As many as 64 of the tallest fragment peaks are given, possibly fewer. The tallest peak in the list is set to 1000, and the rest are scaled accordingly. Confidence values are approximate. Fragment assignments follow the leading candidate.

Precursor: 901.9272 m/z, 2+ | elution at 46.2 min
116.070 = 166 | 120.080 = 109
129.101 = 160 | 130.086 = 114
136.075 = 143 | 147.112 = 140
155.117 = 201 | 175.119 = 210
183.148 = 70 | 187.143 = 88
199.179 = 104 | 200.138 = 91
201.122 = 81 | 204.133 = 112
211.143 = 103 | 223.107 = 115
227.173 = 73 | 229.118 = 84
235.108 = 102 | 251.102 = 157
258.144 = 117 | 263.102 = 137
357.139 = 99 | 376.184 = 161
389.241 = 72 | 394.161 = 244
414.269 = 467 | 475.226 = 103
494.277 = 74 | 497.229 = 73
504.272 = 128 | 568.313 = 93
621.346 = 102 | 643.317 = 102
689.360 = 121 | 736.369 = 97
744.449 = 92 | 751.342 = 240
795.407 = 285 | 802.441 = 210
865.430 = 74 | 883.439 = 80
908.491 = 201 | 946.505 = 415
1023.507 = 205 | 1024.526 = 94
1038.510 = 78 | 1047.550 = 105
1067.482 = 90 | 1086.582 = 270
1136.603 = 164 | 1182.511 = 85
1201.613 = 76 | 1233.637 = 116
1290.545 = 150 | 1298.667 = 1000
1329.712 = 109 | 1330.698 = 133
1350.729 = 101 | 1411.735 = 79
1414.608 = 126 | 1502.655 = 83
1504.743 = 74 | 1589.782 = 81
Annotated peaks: 147.112 [y1] | 389.241 [y3] | 504.272 [y4] | 1067.482 [y9] | 1182.511 [y10] | 751.342 [y13^2+] | 155.117 [b1] | 621.346 [b5] | 736.369 [b6] | 883.439 [b7] | 1414.608 [b12] | 129.101 [y1-H2O] | 130.086 [y1-NH3] | 258.144 [y2-H2O] | 865.430 [b7-H2O] | 120.080 [Imm-F] | 136.075 [Imm-Y]
Peptide candidates:
- (+26)-KFGYVDFESAEDLEK	very weak

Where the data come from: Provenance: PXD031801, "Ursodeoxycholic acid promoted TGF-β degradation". This sample is of Mus musculus origin. The protein sample was treated with trypsin for digestion. The instrument in this experiment was Orbitrap Fusion Lumos; ions were fragmented by HCD.